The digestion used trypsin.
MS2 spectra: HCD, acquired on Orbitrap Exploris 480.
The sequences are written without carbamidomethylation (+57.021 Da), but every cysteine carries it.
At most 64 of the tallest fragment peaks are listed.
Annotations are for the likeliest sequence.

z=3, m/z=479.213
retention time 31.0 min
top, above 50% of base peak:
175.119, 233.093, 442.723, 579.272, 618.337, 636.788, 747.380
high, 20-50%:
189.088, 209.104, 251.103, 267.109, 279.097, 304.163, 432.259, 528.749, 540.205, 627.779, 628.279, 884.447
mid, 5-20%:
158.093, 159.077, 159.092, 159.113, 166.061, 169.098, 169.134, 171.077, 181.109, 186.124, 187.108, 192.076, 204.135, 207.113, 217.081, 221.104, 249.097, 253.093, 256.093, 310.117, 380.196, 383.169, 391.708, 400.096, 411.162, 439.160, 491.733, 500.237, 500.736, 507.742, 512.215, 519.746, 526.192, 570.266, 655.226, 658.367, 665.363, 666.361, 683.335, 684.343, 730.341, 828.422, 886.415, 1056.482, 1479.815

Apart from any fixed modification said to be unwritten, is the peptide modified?
The answer is no.

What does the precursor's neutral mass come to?
First m/z − 1.00728, then × 3: 1434.617 Da.

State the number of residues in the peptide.
Peptide length = 11 residues.

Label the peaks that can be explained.
* 158.093 = y1-NH3
* 159.077 = internal TG
* 159.092 = imm W
* 175.119 = y1
* 189.088 = internal DT-CO
* 217.081 = internal DT
* 249.097 = internal HE-H2O
* 251.103 = a2
* 253.093 = internal DH
* 267.109 = internal HE
* 279.097 = b2
* 304.163 = y2
* 310.117 = internal GDH
* 411.162 = internal TGDH
* 432.259 = y3
* 439.160 = internal GDHE
* 442.723 = y6 2+
* 500.237 = y7 2+
* 500.736 = y7 2+ isotope
* 519.746 = y8-H2O 2+
* 528.749 = y8 2+
* 570.266 = y9-H2O 2+
* 579.272 = y9 2+
* 618.337 = y4
* 627.779 = y10-H2O 2+
* 628.279 = y10-H2O 2+ isotope
* 636.788 = y10 2+
* 747.380 = y5
* 884.447 = y6
* 1056.482 = y8

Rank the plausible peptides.
YDTGDHEWKER [99%]